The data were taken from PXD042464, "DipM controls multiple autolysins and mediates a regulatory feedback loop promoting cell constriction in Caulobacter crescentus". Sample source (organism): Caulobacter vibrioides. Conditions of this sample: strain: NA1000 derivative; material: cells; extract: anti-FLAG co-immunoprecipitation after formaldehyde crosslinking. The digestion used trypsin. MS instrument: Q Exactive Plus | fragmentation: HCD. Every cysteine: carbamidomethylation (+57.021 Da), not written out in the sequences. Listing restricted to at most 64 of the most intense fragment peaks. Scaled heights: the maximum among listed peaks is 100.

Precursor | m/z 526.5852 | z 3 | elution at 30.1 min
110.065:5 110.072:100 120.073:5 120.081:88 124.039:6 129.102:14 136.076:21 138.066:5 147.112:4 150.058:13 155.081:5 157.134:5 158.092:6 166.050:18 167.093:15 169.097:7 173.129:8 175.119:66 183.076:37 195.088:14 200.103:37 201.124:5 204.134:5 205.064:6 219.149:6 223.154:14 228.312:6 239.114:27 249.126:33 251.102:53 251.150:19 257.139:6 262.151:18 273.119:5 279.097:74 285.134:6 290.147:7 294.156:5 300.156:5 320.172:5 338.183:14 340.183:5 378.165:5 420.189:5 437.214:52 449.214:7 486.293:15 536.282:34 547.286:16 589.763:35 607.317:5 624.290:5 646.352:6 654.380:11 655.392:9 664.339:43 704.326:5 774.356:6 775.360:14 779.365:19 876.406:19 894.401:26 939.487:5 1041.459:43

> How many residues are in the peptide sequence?
A total of 14 residues.

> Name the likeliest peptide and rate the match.
AQVTHFDDGAVFDR (confidence 99%)

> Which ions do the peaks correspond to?
Imm-H = 110.072, Imm-F = 120.081, y1+ = 175.119, y3+ = 437.214, y9+ = 1041.459, y6+ = 664.339, b2-NH3+ = 183.076, b2+ = 200.103, y10++ = 589.763, y4+ = 536.282, int TH = 239.114, y8+ = 894.401, y7+ = 779.365, int VTH = 338.183, int VT-CO = 173.129, y2+ = 290.147, y1-NH3+ = 158.092, int HF = 285.134, int HF-CO = 257.139, int VTH-H2O = 320.172, y2-NH3+ = 273.119, y5+ = 607.317, int VT = 201.124, y3-NH3+ = 420.189

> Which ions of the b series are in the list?
b2.

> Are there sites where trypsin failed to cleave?
None were missed.